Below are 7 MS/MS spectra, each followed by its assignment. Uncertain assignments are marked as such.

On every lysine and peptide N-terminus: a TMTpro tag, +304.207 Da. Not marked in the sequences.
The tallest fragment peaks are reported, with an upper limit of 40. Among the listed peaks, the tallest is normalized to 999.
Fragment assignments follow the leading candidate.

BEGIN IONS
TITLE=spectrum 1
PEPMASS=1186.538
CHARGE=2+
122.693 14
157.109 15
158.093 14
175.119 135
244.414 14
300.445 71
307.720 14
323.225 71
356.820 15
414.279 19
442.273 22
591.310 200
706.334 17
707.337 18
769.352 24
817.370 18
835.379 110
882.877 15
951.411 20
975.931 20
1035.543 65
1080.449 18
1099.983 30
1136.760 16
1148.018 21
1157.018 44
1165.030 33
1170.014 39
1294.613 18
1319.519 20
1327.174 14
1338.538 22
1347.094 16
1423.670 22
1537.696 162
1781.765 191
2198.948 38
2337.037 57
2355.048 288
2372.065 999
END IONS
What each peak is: 175.119 y1, 591.310 y5, 706.334 y6, 835.379 y7, 442.273 b1, 1035.543 b6, 1537.696 b10, 769.352 b10^2, 1781.765 b12, 157.109 y1-H2O, 158.093 y1-NH3, 817.370 y7-H2O, 1319.519 y11-H2O, 882.877 b12-NH3^2, 975.931 b14-NH3^2, 414.279 a1, 2372.065 precursor
Best hit: HQGHRDEEEDEDVSTER
Probability correct: 90%
Elemental formula: C88[13C]7H147N29[15N]2O40
Bond coverage: 6 of 16

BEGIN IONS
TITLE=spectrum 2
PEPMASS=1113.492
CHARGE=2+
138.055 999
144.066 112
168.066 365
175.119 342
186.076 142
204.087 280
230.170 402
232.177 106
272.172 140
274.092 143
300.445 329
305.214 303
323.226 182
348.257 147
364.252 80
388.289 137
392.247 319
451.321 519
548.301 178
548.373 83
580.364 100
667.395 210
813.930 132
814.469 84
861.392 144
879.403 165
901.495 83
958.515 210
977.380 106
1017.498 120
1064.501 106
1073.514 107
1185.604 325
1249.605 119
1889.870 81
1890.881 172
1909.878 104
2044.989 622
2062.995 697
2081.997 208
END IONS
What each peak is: 451.321 y1, 580.364 y2, 667.395 y3, 814.469 y4, 901.495 y5, 958.515 y6, 1249.605 y9, 392.247 b1, 977.380 b6, 1185.604 y9-CH4SO, 548.301 b3-H3PO4, 879.403 b6-H3PO4, 364.252 a1, 1064.501 precursor-H3PO4^2, 305.214 cleaved tag
Best hit: SSS(ph)SEDGSM(ox)GSFSEK
Probability correct: 55%
Other possibilities: SS(ph)SSEDGSM(ox)GSFSEK - 20%; SSSS(ph)EDGSM(ox)GSFSEK - 20%

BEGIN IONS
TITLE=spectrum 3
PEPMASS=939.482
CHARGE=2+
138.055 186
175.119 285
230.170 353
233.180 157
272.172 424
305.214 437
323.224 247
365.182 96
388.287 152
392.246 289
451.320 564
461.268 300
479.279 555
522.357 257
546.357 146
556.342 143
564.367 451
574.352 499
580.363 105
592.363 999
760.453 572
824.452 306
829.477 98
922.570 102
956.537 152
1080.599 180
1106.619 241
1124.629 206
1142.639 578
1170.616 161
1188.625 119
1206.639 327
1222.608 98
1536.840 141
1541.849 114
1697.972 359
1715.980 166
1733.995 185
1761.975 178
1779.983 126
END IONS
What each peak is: 451.320 y1, 580.363 y2, 824.452 y4, 392.246 b1, 479.279 b2, 592.363 b3, 760.453 y4-CH4SO, 1188.625 y8-H3PO4, 1222.608 y8-CH4SO, 461.268 b2-H2O, 574.352 b3-H2O, 956.537 b7-H3PO4, 564.367 a3, 305.214 cleaved tag
Best hit: SSLPPTS(ph)PM(ox)EK
Probability correct: 85%
Other possibilities: SSLPPT(ph)SPM(ox)EK - 10%
Elemental formula: C66[13C]14H135N14[15N]4O28PS
Bond coverage: 6 of 10

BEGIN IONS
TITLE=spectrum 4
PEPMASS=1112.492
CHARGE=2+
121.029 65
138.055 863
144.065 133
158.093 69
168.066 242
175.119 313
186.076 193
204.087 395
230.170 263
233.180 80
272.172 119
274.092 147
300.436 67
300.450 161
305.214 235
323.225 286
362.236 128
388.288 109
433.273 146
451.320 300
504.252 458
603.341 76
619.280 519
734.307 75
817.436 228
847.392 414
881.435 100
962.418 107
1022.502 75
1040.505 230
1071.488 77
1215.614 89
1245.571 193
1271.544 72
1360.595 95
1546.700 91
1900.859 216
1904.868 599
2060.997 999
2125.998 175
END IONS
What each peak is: 175.119 y1, 504.252 y4, 619.280 y5, 734.307 y6, 847.392 y7, 962.418 y8, 362.236 b1, 433.273 b2, 881.435 b6, 158.093 y1-NH3, 1245.571 y11-H3PO4, 1360.595 y12-H3PO4, 1546.700 y14-H3PO4, 603.341 b4-CH4SO, 817.436 b6-CH4SO, 305.214 cleaved tag
Best hit: GAM(ox)SVDS(ph)ITDLDDNQSR
Probability correct: 80%
Other possibilities: GAM(ox)SVDSIT(ph)DLDDNQSR - 20%

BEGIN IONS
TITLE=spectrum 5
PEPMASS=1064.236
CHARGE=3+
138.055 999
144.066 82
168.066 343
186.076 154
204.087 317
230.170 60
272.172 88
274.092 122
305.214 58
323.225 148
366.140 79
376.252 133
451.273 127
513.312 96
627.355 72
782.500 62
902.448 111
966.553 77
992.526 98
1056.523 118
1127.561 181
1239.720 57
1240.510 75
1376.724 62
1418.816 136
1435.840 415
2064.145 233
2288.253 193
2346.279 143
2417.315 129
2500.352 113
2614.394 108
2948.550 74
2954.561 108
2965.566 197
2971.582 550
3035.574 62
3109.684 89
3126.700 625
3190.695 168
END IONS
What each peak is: 272.172 y2, 782.500 y6, 1239.720 y10, 1435.840 y12, 2064.145 y18, 2346.279 y22, 2417.315 y23, 376.252 b1, 513.312 b2, 627.355 b3, 902.448 b6, 1056.523 b8, 1127.561 b9, 1418.816 y12-NH3, 2500.352 y24-CH4SO, 2614.394 y25-CH4SO, 992.526 b8-CH4SO, 3190.695 precursor, 305.214 cleaved tag
Best hit: AHNM(ox)AGPGAPVTTTEPVTVQEILQRPR
Probability correct: 90%
Elemental formula: C131[13C]7H229N39[15N]2O43S
Bond coverage: 12 of 26

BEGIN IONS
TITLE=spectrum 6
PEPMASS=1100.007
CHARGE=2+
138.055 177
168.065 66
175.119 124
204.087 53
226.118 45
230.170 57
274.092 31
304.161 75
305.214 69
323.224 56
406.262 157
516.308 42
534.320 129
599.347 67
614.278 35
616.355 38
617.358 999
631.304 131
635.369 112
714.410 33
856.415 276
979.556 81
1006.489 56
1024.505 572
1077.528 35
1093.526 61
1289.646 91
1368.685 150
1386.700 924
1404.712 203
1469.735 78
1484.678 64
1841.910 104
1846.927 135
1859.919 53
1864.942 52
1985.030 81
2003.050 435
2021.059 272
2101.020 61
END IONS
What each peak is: 175.119 y1, 304.161 y2, 631.304 y5, 856.415 y7, 1024.505 y9, 1484.678 y13, 406.262 b1, 534.320 b2, 614.278 y5-NH3, 1006.489 y9-H2O, 1093.526 y10-H3PO4, 1289.646 y12-H3PO4, 1386.700 y13-H3PO4, 516.308 b2-H2O, 617.358 b3-H3PO4, 714.410 b4-H3PO4, 1077.528 b7-H3PO4, 226.118 int(PQ), 305.214 cleaved tag
Best hit: TQT(ph)PPVS(ph)PAPQPTEER
Probability correct: 99%
Elemental formula: C82[13C]7H146N22[15N]2O36P2
Bond coverage: 8 of 15

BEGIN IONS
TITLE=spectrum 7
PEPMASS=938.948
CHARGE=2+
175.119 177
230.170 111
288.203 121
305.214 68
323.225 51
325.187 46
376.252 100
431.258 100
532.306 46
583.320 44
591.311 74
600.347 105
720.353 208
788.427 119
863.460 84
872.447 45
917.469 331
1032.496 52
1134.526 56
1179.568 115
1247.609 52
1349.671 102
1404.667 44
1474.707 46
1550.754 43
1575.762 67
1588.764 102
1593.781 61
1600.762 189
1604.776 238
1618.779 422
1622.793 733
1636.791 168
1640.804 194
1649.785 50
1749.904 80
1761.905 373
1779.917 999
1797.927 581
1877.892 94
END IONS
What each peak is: 175.119 y1, 288.203 y2, 591.311 y5, 720.353 y6, 1134.526 y10, 1247.609 y11, 376.252 b1, 532.306 b3-H3PO4, 305.214 cleaved tag
Best hit: ASS(ph)LGEIDESSELR
Probability correct: 70%
Other possibilities: AS(ph)SLGEIDESSELR - 25%

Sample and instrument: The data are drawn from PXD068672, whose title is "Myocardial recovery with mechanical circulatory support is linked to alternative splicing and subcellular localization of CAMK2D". Species of origin: Homo sapiens. Cleavage enzyme: trypsin. Recorded on Q Exactive HF-X. Charge deconvolution was applied to those fragments whose charge was readable.